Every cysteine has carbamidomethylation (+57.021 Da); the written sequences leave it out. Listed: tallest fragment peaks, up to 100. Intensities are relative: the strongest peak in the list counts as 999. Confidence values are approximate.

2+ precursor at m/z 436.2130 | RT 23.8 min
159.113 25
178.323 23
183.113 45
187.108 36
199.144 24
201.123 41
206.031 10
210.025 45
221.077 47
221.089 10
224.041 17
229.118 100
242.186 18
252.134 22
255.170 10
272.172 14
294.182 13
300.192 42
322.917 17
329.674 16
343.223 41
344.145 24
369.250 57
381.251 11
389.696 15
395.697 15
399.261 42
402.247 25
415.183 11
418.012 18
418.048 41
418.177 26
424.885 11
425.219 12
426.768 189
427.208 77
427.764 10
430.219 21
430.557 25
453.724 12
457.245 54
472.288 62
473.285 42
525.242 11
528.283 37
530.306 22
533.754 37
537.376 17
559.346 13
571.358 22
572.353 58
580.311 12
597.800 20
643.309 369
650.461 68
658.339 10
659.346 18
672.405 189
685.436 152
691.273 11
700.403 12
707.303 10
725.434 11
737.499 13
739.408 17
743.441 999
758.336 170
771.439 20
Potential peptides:
#1 LDDAYFK	near certain
PTMs: none; Formula: C41H58N8O13; Calculated monoisotopic mass: 870.4123 Da; Error: -1.0 ppm; Matched intensity: 24%; Bond coverage: 5 of 6; Neutral mass: 870.411 Da
Identified fragments: 643.309 y5+, 758.336 y6+, 229.118 b2+, 427.208 precursor-H2O++, 457.245 y3+, 201.123 a2+, 528.283 y4+, 344.145 b3+, 294.182 y2+, 415.183 b4+, 707.303 b6-H2O+

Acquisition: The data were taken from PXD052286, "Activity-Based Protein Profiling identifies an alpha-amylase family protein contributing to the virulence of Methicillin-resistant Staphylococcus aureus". Sampled organism(s): Staphylococcus aureus. Conditions of this sample: strain: USA300 JE2; material: cells; medium: tryptic soy agar with 100 mM MgCl2; time: 24 h growth; extract: streptavidin enrichment of probe-labelled proteins. Proteins were subjected to digestion with trypsin. The peptide ions were fragmented by CID; the mass spectrometer was LTQ Orbitrap.